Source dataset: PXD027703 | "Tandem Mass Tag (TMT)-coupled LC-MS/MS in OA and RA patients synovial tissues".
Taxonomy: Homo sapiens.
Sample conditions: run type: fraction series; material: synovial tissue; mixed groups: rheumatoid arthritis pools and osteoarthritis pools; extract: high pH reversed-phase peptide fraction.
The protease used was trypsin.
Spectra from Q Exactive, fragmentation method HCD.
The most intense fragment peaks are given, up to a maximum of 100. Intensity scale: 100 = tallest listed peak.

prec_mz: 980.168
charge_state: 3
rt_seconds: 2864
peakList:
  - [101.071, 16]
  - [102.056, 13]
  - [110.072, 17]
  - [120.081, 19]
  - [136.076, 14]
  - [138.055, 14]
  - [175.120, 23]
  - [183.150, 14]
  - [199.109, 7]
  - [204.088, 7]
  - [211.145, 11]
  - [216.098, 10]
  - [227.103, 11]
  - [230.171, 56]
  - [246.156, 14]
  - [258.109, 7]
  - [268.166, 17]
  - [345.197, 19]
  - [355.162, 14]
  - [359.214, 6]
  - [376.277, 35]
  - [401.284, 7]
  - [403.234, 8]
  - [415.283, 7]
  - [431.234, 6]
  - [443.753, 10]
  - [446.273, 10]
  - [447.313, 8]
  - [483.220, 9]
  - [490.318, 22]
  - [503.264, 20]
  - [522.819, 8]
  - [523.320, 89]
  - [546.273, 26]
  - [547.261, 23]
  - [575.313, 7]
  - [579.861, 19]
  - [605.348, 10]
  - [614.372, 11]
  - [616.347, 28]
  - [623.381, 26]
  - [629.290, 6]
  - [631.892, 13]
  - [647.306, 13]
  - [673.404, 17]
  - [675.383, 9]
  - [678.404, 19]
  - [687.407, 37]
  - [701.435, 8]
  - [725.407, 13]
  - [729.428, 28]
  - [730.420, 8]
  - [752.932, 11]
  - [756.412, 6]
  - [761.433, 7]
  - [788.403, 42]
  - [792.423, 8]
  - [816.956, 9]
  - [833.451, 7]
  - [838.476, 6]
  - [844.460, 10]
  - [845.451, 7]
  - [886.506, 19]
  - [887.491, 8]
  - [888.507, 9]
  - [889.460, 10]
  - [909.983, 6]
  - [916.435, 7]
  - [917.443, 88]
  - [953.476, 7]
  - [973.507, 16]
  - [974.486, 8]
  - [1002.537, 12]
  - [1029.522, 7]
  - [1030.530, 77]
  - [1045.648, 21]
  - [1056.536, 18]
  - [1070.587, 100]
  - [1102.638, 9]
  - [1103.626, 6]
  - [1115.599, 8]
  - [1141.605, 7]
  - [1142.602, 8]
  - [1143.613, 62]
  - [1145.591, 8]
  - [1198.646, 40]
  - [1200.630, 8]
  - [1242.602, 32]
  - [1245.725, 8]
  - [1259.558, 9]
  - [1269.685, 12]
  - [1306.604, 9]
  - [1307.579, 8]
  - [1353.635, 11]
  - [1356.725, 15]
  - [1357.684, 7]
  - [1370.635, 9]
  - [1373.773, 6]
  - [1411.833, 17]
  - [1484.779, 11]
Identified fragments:
y1 +R	175.120
y2 +A	246.156
y4 +QE	503.264
y5 +L	616.347
y6 +I	729.428
y7 +D	844.460
y8 +E	973.507
y11 +GEM[Oxidation]	1306.604
b3++ +[TMT6plex]-K[TMT6plex]LE	415.283
b5 +TD	1045.648
b5++	523.320
b6++ +I	579.861
b7++ +S	623.381
b8++ +Q	687.407
b9++ +M	752.932
b10++ +Q	816.956
b12++ +GE	909.983
y9-CH4SO	1056.536
y11-CH4SO	1242.602
b7-H2O++	614.372
b8-H2O++	678.404
p-NH3+++	974.486
imm(Q)	101.071
imm(E)	102.056
tag ion	230.171
Candidate sequences:
1) [TMT6plex]-K[TMT6plex]LETDISQMQGEM[Oxidation]EDILQEAR [0.99]
PTMs: a TMT 6/10/11-plex tag on the N-terminus, a TMT 6/10/11-plex tag on K1 and oxidation on M13 | Theoretical neutral mass: 2937.4829 Da | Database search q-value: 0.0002 | From protein: Myosin-2 (MYH2, Q9UKX2) | Neutral mass: 2937.482 Da | Order not fixed by the main ion series: K1-E3, T4-D5, G11-E12, Q18-E19